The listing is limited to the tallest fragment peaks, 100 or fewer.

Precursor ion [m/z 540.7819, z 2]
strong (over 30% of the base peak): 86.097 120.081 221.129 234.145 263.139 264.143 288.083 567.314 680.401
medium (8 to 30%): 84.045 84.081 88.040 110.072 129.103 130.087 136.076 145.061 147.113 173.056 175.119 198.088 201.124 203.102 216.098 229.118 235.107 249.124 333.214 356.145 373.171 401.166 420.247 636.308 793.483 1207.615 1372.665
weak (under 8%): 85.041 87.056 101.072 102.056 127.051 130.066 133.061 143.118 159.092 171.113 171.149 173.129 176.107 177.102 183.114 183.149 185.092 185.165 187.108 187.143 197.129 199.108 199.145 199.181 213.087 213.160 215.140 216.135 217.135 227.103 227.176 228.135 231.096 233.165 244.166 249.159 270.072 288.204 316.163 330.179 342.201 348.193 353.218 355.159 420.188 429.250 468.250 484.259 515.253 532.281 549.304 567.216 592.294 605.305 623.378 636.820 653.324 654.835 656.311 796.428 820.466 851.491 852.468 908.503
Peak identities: y1 (147.113), y2 (234.145), y3 (333.214), y4 (420.247), y5 (567.314), y6 (680.401), y7 (793.483), y8 (908.503), b2 (173.056), b3 (288.083), b4 (401.166), y1-H2O (129.103), y1-NH3 (130.087), y2-H2O (216.135), y5-H2O (549.304), b3-H2O (270.072), a1 (88.040), a2 (145.061), a4 (373.171), internal SV (187.108), internal LL-CO (199.181), internal DL-CO (201.124), internal LL (227.176), internal DL (229.118), internal FS (235.107), internal LFS-H2O (330.179), internal DLL (342.201), internal LFS (348.193), imm(K-NH3) (84.081), imm(L/I) (86.097), imm(F) (120.081)
Ranking:
1) DGDLLFSVSK | 99%
Mods: none; Elemental formula: C48H77N11O17; Precursor error: -0.6 ppm; Organism: Sordaria macrospora; Measured neutral mass: 1079.549 Da

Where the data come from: The sample was prepared from Sordaria macrospora. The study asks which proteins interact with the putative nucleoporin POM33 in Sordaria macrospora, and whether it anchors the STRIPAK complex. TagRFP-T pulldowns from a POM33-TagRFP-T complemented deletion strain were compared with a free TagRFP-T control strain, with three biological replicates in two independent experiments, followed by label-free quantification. Mycelium grown 3 d in liquid BMM; anti-TagRFP-T immunoprecipitation on Protein G Dynabeads; SDS-PAGE, lanes cut into 4 pieces, tryptic in-gel digestion, C18 StageTips; nanoLC C18 94 min gradient, Q Exactive HF, top10 HCD DDA; MaxQuant LFQ. Experimental condition: material: mycelium; medium: biomalt maize medium (BMM), liquid; time: 3 days growth; extract: anti-TagRFP-T pulldown, in-gel tryptic digest. Cleaved with trypsin. The measurements were made on Q Exactive HF. Where isotope peaks gave a fragment's charge, it was converted to its singly charged m/z.